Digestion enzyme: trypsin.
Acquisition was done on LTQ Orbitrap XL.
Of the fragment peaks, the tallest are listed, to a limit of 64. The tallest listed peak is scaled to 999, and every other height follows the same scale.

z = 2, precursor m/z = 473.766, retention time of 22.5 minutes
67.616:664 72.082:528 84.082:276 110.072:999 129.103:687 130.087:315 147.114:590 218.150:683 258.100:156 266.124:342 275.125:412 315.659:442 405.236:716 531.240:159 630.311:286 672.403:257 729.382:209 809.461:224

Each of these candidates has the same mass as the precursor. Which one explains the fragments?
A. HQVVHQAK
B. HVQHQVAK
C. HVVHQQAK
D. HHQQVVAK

The answer is HHQQVVAK, option D. Tally of matched b and y ions: 6 for A, 7 for B, 5 for C and 11 for D.

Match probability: 99%
Peak annotations: Imm-V = 72.082, Imm-K-NH3 = 84.082, Imm-H = 110.072, y1-H2O = 129.103, y1-NH3 = 130.087, y1 = 147.114, y2 = 218.150, b4++ = 266.124, b2 = 275.125, b5++ = 315.659, y7++ = 405.236, b4 = 531.240, b5 = 630.311, y6 = 672.403, b6 = 729.382, y7 = 809.461